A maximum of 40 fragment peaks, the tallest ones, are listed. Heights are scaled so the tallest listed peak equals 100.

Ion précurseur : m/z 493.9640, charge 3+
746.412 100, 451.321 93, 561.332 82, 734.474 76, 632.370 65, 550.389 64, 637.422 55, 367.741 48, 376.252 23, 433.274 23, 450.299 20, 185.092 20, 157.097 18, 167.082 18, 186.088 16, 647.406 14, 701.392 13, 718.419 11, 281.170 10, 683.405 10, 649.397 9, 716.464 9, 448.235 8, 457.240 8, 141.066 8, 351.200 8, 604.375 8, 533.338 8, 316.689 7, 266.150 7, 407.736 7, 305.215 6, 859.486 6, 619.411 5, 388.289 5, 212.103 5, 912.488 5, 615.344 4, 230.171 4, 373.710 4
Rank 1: [TMTpro]-AGQANPSVK[TMTpro] (high, 99%)
Molecular formula: C52[13C]14H112N14[15N]4O19 | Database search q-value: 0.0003 | From protein: Inactive dipeptidyl peptidase 10 (Dpp10, Q6NXK7) | Protein's organism: Mus musculus | Measured neutral mass: 1478.870 Da | Order not shown by the fragments: none
Interpreted peaks: int PS-CO at 157.097 | int PS-H2O at 167.082 | int PS at 185.092 | int GQ at 186.088 | int NP at 212.103 | tag ion at 305.215 | y4^2 at 367.741 | b1 at 376.252 | b2 at 433.274 | y1 at 451.321 | a3 at 533.338 | y2 at 550.389 | b3 at 561.332 | a4 at 604.375 | b4-NH3 at 615.344 | y3-H2O at 619.411 | b4 at 632.370 | y3 at 637.422 | y4-H2O at 716.464 | a5 at 718.419 | y4 at 734.474 | b5 at 746.412 | b7-H2O at 912.488

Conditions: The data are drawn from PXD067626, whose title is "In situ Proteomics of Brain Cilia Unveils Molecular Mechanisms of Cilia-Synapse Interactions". Species: Mus musculus. Digested with trypsin. Fragmentation technique: HCD.